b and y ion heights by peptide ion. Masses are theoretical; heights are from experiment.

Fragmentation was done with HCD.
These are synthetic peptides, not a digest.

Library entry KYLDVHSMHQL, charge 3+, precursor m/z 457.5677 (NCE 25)
132.102 25 y1
260.160 15 y2
376.679 31 y6^2+
378.706 15 b6^2+
397.219 12 y3
426.213 100 y7^2+
520.277 56 b4
528.260 10 y4
540.269 29 y9^2+
556.271 70 b9^2+
615.292 47 y5
619.345 24 b5
621.800 59 y10^2+
752.351 9 y6

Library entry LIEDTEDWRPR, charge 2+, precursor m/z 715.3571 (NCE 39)
175.119 50 y1
227.175 55 b2
272.172 100 y2
356.218 5 b3
365.193 17 y5^2+
428.273 9 y3
429.714 5 y6^2+
471.245 8 b4
480.238 87 y7^2+
537.752 19 y8^2+
602.273 16 y9^2+
614.352 93 y4
658.815 25 y10^2+
729.379 14 y5
816.362 6 b7
858.422 5 y6
959.469 14 y7
1074.496 9 y8
1158.543 5 b9
1203.539 19 y9

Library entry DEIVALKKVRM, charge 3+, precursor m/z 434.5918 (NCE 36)
150.058 4 y1
245.077 47 b2
267.165 1 y4^2+
306.159 5 y2
331.213 15 y5^2+
358.161 4 b3
387.755 23 y6^2+
405.228 17 y3
423.273 70 y7^2+
457.229 1 b4
472.807 100 y8^2+
529.349 70 y9^2+
533.323 38 y4
576.859 1 b10^2+
593.871 5 y10^2+
661.418 32 y5
774.502 15 y6
845.539 30 y7
944.607 4 y8

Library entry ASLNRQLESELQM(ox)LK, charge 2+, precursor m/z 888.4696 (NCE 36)
147.113 43 y1
159.076 4 b2
260.197 28 y2
272.160 27 b3
407.232 25 y3
500.265 7 b9^2+
542.305 19 b5
564.786 26 b10^2+
621.328 6 b11^2+
648.375 4 y5
670.363 15 b6
685.357 5 b12^2+
777.417 5 y6
783.447 17 b7
864.450 6 y7
912.490 44 b8
999.522 8 b9
1128.564 100 b10
1241.648 53 b11
1369.707 40 b12

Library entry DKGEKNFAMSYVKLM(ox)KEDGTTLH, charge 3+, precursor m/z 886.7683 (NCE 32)
156.077 100 y1
244.129 6 b2
269.161 13 y2
370.208 3 y3
430.193 11 b4
524.242 2 y9^2+
528.278 11 y5
558.288 8 b5
643.305 4 y6
644.832 3 y11^2+
672.331 5 b6
772.347 4 y7
806.414 8 b14^2+
819.400 3 b7
819.414 3 y14^2+
890.437 3 b8
900.442 9 y8
920.453 3 y16^2+
1021.477 3 b9
1047.478 3 y9

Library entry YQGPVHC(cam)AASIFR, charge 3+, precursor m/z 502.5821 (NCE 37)
175.119 17 y1
292.129 10 b2
322.187 7 y2
435.271 5 y3
481.237 45 y8^2+
522.303 15 y4
530.771 2 y9^2+
579.298 5 y10^2+
593.341 20 y5
607.809 16 y11^2+
664.378 42 y6
824.408 100 y7
961.467 40 y8
1060.536 11 y9

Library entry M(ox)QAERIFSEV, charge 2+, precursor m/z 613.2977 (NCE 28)
118.086 21 y1
247.129 9 y2
276.101 40 b2
334.161 13 y3
347.138 17 b3
373.187 12 b6^2+
446.721 13 b7^2+
481.229 24 y4
490.237 19 b8^2+
554.758 23 b9^2+
632.282 7 b5
745.366 30 b6
750.414 11 y6
879.457 34 y7
892.435 47 b7
950.494 100 y8
979.467 38 b8
1078.553 14 y9
1108.509 29 b9

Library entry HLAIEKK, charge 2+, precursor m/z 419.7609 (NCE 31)
147.113 100 y1
251.150 77 b2
275.208 37 y2
322.187 19 b3
564.314 64 b5
588.372 63 y5
692.409 18 b6
701.456 45 y6

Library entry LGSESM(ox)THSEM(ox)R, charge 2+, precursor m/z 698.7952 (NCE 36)
171.113 36 b2
322.154 42 y2
473.700 54 b9^2+
474.219 100 b5
538.229 98 y4
675.288 72 y5
946.393 49 b9
1075.436 40 b10

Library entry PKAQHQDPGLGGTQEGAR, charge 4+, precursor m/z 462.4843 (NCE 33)
175.119 29 y1
226.155 12 b2
246.156 8 y2
280.643 2 y5^2+
281.658 5 b5^2+
297.192 2 b3
303.178 87 y3
345.688 5 b6^2+
403.201 34 b7^2+
425.251 2 b4
429.886 13 b13^3+
432.220 100 y4
480.238 71 b9^2+
536.780 26 b10^2+
560.279 34 y5
562.310 11 b5
565.291 19 b11^2+
593.802 20 b12^2+
644.326 6 b13^2+
661.326 5 y6
690.368 2 b6
708.355 11 b14^2+
718.348 2 y7
775.369 6 y8
805.395 21 b7
959.469 8 b9
1072.553 1 b10

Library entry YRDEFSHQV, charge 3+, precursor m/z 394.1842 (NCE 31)
118.086 43 y1
218.103 8 b3^2+
282.624 4 b4^2+
320.172 29 b2
383.204 14 y3
435.199 91 b3
470.236 42 y4
564.241 100 b4
711.310 9 b5
798.342 15 b6
935.401 5 b7

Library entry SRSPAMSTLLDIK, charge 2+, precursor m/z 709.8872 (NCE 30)
147.113 29 y1
244.140 5 b2
260.197 54 y2
331.172 5 b3
375.224 15 y3
409.695 4 b8^2+
466.237 10 b9^2+
488.308 6 y4
499.262 3 b5
522.779 4 b10^2+
544.805 2 y10^2+
580.292 7 b11^2+
588.321 1 y11^2+
601.392 1 y5
630.303 7 b6
636.834 1 b12^2+
717.335 4 b7
789.472 2 y7
818.383 13 b8
920.512 1 y8
931.467 19 b9
1044.551 15 b10
1088.602 7 y10
1159.578 100 b11
1175.634 6 y11
1272.662 18 b12

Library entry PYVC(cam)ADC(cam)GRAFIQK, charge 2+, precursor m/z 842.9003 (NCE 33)
147.113 9 y1
261.123 100 b2
275.171 11 y2
360.192 28 b3
388.255 7 y3
520.222 7 b4
535.324 5 y4
575.742 6 b10^2+
591.260 3 b5
649.276 12 b11^2+
663.308 10 y11^2+
705.818 4 b12^2+
706.286 9 b6
712.842 24 y12^2+
794.374 8 y13^2+
819.484 7 y7
979.514 34 y8
1079.440 5 b9
1094.541 22 y9
1150.477 7 b10
1165.578 27 y10
1297.545 12 b11
1325.609 69 y11
1410.629 13 b12
1424.677 31 y12
1587.741 7 y13

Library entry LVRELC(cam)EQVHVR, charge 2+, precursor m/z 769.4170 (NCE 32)
175.119 100 y1
213.160 10 b2
274.187 16 y2
369.261 17 b3
411.246 22 y3
498.303 8 b4
510.315 13 y4
514.763 9 b8^2+
564.298 6 b9^2+
585.290 6 y9^2+
632.827 50 b10^2+
638.373 32 y5
663.341 18 y10^2+
682.361 15 b11^2+
712.875 8 y11^2+
767.416 15 y6
900.461 23 b7
927.447 33 y7
1028.519 15 b8
1040.531 29 y8
1127.588 50 b9
1169.573 49 y9
1264.647 18 b10
1363.715 31 b11